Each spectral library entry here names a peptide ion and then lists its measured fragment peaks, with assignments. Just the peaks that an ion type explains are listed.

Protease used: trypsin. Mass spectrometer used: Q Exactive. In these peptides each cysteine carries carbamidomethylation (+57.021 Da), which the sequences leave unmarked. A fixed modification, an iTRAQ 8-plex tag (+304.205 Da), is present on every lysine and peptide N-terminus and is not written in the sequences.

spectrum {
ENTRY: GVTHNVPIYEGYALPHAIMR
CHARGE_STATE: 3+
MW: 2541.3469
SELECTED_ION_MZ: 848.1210
        mz   Relative assignment
================================
  110.0713         43 immonium H
  136.0753         11 immonium Y
  175.1185         18         y1
  183.1484         24 int. PI-CO
  207.1240          3 int. PH-CO
  211.1439         16    int. PI
  221.0902          3    int. GY
  235.1178         12    int. PH
  252.1068          5    int. HN
  306.1539          5         y2
  341.2010          9   b4-H2O++
  350.2063         28       b4++
  362.2310         10         b1
  362.6982          3       y6++
  398.2215          3   b5-H2O++
  407.2270        100       b5++
  433.3062          4         a2
  448.2539          4   b6-NH3++
  456.7617         36       b6++
  461.2966         12         b2
  490.2776          9         y4
  503.2468          5  int. PIYE
  505.2875          9       b7++
  544.3375          9     b3-H2O
  561.8277          5       b8++
  562.3464         25         b3
  699.4024         15         b4
  707.3553          4     y6-NH3
  724.3893         32         y6
  736.3859          4      b11++
  785.4479          4         a5
  813.4456         22         b5
  837.4742          8         y7
  884.5248          5         a6
  908.5018         10         y8
  912.5107         27         b6
 1128.5941         22        y10
 1257.6202         10        y11
 1258.6257         10    y11 M+1
 1420.6744         12        y12
 1630.8284         20        y14
}
Conf.: 0.99